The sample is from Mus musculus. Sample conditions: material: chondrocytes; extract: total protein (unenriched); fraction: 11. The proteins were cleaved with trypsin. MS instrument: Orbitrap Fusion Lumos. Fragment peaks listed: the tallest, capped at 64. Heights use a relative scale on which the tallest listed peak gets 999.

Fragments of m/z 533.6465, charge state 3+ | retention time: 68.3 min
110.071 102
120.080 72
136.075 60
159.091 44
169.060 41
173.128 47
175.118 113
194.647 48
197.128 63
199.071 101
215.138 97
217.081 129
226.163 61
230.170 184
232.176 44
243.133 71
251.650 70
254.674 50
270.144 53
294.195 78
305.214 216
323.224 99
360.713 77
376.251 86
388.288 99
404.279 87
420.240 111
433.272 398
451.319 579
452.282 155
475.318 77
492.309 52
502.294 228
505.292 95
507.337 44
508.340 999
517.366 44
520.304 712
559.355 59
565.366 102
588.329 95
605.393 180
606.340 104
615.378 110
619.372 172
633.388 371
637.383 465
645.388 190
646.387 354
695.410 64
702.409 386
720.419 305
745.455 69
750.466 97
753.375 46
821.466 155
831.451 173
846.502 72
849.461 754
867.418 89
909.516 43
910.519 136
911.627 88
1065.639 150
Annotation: [(199.071, "int SE-H2O"), (215.138, "int EL-CO"), (217.081, "int SE"), (226.163, "y1²⁺"), (243.133, "int EL"), (254.674, "y2²⁺"), (305.214, "cleaved tag"), (433.272, "b1"), (451.319, "y1"), (492.309, "a2"), (502.294, "b2-H2O"), (508.340, "y2"), (520.304, "b2"), (605.393, "a3"), (615.378, "b3-H2O"), (619.372, "y3-H2O"), (633.388, "b3"), (637.383, "y3"), (702.409, "b4-H2O"), (720.419, "b4"), (750.466, "y4"), (821.466, "a5"), (831.451, "b5-H2O"), (849.461, "b5")]
Best match: (+304.21)-QSISELEGK(+304.21)
Posterior probability: 0.99
Not ruled out: none close
Mods: a TMTpro tag on the N-terminus and a TMTpro tag on K9 | Intensity explained: 65% | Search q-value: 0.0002 | Protein match: Leukocyte cell-derived chemotaxin 1 (Cnmd, Q9Z1F6) | Precursor neutral mass: 1597.918 Da